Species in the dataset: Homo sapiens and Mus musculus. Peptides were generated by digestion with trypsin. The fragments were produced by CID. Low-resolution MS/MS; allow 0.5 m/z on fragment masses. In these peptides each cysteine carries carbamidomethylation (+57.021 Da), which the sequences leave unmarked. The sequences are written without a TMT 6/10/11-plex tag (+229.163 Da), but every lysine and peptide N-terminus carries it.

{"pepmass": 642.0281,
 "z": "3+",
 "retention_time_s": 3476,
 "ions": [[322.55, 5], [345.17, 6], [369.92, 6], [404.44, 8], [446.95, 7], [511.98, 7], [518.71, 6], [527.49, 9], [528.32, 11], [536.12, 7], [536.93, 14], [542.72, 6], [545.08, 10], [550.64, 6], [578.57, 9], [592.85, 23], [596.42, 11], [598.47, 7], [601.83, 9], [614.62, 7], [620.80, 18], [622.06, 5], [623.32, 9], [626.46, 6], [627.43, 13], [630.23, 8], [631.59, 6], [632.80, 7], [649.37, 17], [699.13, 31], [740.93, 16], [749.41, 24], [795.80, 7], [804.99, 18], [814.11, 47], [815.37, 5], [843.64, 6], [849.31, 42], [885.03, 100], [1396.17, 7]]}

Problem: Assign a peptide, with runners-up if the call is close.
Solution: RQEVISELLVTEAAH [secure]

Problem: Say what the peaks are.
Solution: 527.49 [b7-H2O++] | 528.32 [y5] | 592.85 [b8++] | 626.46 [b3-NH3] | 627.43 [y6] | 649.37 [b9++] | 699.13 [b10++] | 740.93 [b11-NH3++ or b11-H2O++] | 749.41 [b11++] | 804.99 [b12-H2O++] | 814.11 [b12++] | 849.31 [b13++] | 885.03 [b14++]

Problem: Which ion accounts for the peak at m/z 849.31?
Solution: That's b13++ at m/z 849.31, in other words the first 13 residues (RQEVISELLVTEA), charge 2+.

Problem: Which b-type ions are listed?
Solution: b8, b9, b10, b11, b12, b13 and b14.